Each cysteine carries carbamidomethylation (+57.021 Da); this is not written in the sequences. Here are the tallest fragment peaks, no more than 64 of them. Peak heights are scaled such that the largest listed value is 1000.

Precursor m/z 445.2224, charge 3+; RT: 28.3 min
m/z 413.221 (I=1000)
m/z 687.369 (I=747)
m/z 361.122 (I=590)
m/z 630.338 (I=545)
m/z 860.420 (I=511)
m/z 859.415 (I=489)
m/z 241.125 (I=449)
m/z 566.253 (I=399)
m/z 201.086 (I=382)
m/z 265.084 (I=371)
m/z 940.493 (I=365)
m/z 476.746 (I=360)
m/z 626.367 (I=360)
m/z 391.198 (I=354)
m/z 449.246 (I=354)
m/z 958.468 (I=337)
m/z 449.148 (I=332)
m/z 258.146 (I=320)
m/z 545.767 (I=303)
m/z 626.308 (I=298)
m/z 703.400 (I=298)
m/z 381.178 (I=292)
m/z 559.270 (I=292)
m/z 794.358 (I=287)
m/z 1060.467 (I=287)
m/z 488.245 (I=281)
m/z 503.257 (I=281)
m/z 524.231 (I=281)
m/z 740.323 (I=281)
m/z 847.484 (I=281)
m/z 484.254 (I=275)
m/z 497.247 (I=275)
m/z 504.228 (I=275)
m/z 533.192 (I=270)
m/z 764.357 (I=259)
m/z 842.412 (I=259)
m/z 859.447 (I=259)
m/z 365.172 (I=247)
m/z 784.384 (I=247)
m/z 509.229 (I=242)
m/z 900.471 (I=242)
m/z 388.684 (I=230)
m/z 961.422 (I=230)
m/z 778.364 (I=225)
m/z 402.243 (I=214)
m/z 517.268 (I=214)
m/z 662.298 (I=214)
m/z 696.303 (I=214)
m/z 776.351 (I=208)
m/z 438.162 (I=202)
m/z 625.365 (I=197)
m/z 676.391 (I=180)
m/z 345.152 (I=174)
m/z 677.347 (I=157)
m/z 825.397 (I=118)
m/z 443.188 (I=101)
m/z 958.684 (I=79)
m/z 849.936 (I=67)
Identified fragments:
y2-H2O 258.146
y5 630.338
y6 687.369
y7-H2O 784.384
y8 859.415
y8+i 860.420
y9 958.468
What it could be:
#1 LMMVGDGPEKEK: good, 90%
Modified residues: none
Formula: C56H96N14O19S2
Calculated mass: 1332.6418 Da
Backbone bonds with an ion: 4 of 11
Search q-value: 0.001
Measured neutral mass: 1332.645 Da
Stretches of unproven order: L1-M3, G5-D6, P8-K12

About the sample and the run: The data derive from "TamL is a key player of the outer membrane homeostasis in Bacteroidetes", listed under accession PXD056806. Sampled organism(s): Flavobacterium johnsoniae. Recorded for this sample: medium: CYE medium. Peptides were generated by digestion with trypsin. Tandem mass spectra were obtained on timsTOF Pro.